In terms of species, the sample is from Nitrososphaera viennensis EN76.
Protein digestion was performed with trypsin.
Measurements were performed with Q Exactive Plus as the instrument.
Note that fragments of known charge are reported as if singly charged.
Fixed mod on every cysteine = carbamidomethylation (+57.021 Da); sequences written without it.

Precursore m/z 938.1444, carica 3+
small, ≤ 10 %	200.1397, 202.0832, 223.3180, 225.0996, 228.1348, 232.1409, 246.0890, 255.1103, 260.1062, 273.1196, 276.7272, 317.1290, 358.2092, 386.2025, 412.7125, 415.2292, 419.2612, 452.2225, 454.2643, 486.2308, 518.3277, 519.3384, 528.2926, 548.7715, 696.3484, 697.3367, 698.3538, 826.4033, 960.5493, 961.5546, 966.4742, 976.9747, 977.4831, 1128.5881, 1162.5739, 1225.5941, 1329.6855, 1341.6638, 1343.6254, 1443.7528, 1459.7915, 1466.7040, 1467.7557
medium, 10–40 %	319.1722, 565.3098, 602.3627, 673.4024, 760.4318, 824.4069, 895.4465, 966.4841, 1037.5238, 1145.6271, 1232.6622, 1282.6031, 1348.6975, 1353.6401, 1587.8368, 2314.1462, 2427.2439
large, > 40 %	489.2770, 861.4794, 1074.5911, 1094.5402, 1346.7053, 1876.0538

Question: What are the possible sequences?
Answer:
* HSINIMQAAAGMGAINSANVTSAIGLSGR - confident, 99%

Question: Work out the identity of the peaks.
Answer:
internal-IN-CO: 200.1397
internal-NS: 202.0832
b(2): 225.0996
internal-IN: 228.1348
y(2): 232.1409
internal-GMG: 246.0890
internal-NSA-H2O: 255.1103
internal-MQ: 260.1062
internal-NSA: 273.1196
internal-AGMG: 317.1290
y(3): 319.1722
internal-AINS: 386.2025
b(7)²⁺: 412.7125
y(4)-NH3: 415.2292
b(4): 452.2225
y(5): 489.2770
b(5): 565.3098
y(6): 602.3627
y(7): 673.4024
b(6): 696.3484
y(8): 760.4318
b(7): 824.4069
y(9): 861.4794
b(8): 895.4465
y(10): 960.5493
b(9): 966.4841
b(10): 1037.5238
y(11): 1074.5911
b(11): 1094.5402
y(12): 1145.6271
b(24)²⁺: 1162.5739
b(12): 1225.5941
y(13): 1232.6622
b(13): 1282.6031
y(14)-NH3: 1329.6855
y(14): 1346.7053
b(14): 1353.6401
y(15): 1459.7915
y(17): 1587.8368

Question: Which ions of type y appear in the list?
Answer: y2, y3, y5, y6, y7, y8, y9, y10, y11, y12, y13, y14, y15 and y17.

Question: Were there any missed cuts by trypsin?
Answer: No missed cleavages.

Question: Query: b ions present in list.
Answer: b2, b4, b5, b6, b7, b8, b9, b10, b11, b12, b13, b14 and b24.